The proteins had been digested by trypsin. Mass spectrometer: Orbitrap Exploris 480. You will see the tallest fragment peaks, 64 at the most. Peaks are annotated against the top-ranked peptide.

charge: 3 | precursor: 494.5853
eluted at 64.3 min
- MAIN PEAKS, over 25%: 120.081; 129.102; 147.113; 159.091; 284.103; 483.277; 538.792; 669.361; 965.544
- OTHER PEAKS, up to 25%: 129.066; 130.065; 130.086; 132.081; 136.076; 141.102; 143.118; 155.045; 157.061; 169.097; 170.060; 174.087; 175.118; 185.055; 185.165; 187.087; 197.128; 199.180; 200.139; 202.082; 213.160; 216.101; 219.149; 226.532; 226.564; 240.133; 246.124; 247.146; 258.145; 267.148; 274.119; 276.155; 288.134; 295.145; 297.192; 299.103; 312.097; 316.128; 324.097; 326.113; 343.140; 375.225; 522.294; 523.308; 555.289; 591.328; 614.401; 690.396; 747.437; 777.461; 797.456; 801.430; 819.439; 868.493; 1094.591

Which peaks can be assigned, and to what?
y1 +K 147.113, y2 +E 276.155, y3 +V 375.225, y4 +F 522.294, y5 +F 669.361, y6 +K 797.456, y7 +A 868.493, y8 +P 965.544, y8^2 483.277, y9 +E 1094.591, b2 +NS 202.082, y1-H2O 129.102, y1-NH3 130.086, y2-H2O 258.145, y9-H2O^2 538.792, b2-NH3 185.055, a2 174.087, int. PA-CO 141.102, int. PA 169.097, int. AK 200.139, int. FV-CO 219.149, int. SW-CO 246.124, int. FV 247.146, int. FF-CO 267.148, int. SW 274.119, int. WE-CO 288.134, int. FF 295.145, int. PAK 297.192, int. WE 316.128, int. PAKFF 591.328, int. PAKFFV 690.396, immonium F 120.081, immonium W 159.091

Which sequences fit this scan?
NSWEPAKFFVEK
Confidence: 99%
Alternatives: nothing close